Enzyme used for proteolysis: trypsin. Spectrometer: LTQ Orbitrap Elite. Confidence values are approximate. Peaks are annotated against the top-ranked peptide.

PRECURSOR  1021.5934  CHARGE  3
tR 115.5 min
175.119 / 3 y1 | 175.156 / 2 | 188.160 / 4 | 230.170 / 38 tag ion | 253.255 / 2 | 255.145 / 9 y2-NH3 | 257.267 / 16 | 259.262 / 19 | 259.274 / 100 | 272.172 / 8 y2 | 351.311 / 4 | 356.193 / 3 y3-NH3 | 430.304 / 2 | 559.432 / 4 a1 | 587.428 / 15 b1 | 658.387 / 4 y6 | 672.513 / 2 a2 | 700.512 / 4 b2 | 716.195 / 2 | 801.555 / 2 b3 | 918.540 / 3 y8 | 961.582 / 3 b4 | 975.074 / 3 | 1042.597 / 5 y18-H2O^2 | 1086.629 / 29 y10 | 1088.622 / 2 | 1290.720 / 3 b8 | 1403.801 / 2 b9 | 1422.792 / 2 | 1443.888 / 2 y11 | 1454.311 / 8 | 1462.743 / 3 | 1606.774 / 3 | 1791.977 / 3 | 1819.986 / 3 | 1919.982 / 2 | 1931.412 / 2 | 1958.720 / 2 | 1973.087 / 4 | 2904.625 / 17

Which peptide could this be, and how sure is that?
[+229.1629]-K[+229.1629]ITC[+57.0215]QSGGISEK[+229.1629]PAFLATLTPR
Certainty: very strong, 99%
Alternatives: none